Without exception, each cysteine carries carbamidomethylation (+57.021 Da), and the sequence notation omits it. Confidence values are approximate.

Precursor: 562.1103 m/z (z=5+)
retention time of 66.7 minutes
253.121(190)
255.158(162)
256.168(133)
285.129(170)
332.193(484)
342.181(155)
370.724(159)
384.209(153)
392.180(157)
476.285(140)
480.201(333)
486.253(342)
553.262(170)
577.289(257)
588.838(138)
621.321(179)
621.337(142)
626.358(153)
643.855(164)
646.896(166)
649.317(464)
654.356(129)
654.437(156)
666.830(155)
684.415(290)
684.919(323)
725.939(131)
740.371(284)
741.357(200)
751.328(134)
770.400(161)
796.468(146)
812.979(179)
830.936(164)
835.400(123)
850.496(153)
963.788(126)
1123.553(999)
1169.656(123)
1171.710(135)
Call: KELDYFAMALEKPQRPFLAILGGAK
Estimated probability: 0.60
Interpreted peaks: [(332.193, "y4"), (684.415, "y13++"), (812.979, "y15++"), (486.253, "b4"), (649.317, "b5"), (621.321, "a5"), (392.180, "int. LDY"), (684.919, "y13++ isotope")]

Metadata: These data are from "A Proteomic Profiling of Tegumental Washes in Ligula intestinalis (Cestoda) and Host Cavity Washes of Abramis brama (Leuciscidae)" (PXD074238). Sample details: extract: PBS wash with protease inhibitors. The protein sample was treated with trypsin for digestion. Instrument for these spectra: timsTOF Pro.